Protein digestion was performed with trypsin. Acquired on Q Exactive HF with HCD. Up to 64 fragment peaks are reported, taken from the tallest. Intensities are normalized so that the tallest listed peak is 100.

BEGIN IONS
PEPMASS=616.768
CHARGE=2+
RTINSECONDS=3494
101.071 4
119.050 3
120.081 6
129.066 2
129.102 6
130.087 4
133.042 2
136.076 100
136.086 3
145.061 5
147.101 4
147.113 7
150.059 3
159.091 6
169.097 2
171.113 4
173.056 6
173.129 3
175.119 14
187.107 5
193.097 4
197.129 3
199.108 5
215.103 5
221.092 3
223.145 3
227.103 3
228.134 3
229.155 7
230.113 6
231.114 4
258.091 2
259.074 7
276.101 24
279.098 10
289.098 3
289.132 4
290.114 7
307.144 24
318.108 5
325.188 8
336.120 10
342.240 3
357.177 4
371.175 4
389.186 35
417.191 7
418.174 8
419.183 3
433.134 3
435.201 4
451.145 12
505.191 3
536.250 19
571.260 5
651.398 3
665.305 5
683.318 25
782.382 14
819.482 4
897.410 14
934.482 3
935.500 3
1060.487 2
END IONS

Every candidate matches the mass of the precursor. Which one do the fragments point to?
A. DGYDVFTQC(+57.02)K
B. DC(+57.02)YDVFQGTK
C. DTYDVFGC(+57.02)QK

A (DGYDVFTQC(+57.02)K). The matched b and y ions number 11 for A, 1 for B and 2 for C.

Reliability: 0.99
Explained peaks: y1 (147.113); y2 (307.144); y3 (435.201); y4 (536.250); y5 (683.318); y6 (782.382); y7 (897.410); y8 (1060.487); b2 (173.056); b3 (336.120); b4 (451.145); y1-H2O (129.102); y1-NH3 (130.087); y2-H2O (289.132); y2-NH3 (290.114); y3-H2O (417.191); y3-NH3 (418.174); y5-H2O (665.305); b3-H2O (318.108); b4-H2O (433.134); a2 (145.061); DV-CO internal (187.107); GY-CO internal (193.097); DV internal (215.103); GY internal (221.092); TQ internal (230.113); YD internal (279.098); QC(+57.02) internal (289.098); Imm-Q (101.071); Imm-F (120.081); Imm-C(cam) (133.042); Imm-Y (136.076)